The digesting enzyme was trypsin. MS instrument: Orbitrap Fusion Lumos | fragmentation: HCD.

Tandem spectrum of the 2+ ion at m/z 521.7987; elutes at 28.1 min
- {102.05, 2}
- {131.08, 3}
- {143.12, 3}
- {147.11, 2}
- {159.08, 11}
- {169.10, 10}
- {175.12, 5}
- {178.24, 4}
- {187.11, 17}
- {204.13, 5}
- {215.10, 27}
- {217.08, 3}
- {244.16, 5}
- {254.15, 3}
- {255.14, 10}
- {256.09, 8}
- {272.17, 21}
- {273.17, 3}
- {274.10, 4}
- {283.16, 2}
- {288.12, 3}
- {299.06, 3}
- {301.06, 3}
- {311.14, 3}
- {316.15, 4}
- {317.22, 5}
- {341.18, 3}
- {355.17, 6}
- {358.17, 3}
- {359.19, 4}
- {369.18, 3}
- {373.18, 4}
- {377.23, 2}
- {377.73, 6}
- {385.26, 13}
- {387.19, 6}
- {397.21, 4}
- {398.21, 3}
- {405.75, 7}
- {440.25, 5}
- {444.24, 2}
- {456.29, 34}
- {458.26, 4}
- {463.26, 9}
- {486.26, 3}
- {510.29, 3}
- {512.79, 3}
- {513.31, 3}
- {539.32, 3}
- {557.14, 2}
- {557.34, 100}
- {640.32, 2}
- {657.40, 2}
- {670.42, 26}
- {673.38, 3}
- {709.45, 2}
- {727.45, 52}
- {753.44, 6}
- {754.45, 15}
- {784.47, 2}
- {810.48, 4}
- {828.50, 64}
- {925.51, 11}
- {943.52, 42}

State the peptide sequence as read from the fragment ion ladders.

Precursor neutral mass is 1041.583 Da (m/z 521.7987, charge state 2+).

The y series goes from the C-terminus, and its starting value is water plus a proton (19.018):
y1 175.12: +156.10 = R
y2 272.17: +97.05 = P
y3 385.26: +113.09 = L/I
y4 456.29: +71.03 = A
y5 557.34: +101.05 = T
y6 670.42: +113.08 = L/I
y7 727.45: +57.03 = G
y8 828.50: +101.05 = T
y9 943.52: +115.02 = D
Gap from the last y ion to MH+: 99.07 = V

b series, N-terminal end first, starting from the mass of a proton (1.007):
b2 215.10: +214.09 = a gap that may be D + V (this step gives no order)
b3 316.15: +101.05 = T
b5 486.26: +170.11 = a gap that may be A + V, or G + L/I (this step gives no order)

The spectrum is assigned to VDTGLTALPR, calculated mass 1041.582 Da. The steps do not tell L from I, so the letters chosen there are not shown by the ladders.

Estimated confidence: 0.99
Fragment ions: {"131.08": "int(TG-CO)", "159.08": "int(TG)", "175.12": "y1", "187.11": "a2", "215.10": "b2", "217.08": "int(DT)", "255.14": "y2-NH3", "256.09": "int(DTG-H2O)", "272.17": "y2", "274.10": "int(DTG)", "316.15": "b3", "355.17": "b4-H2O", "385.26": "y3", "387.19": "int(DTGL)", "405.75": "y8-H2O 2+", "456.29": "y4", "458.26": "a5", "463.26": "y9-H2O 2+", "486.26": "b5", "512.79": "p-H2O 2+", "557.34": "y5", "670.42": "y6", "727.45": "y7", "810.48": "y8-H2O", "828.50": "y8", "925.51": "y9-H2O", "943.52": "y9"}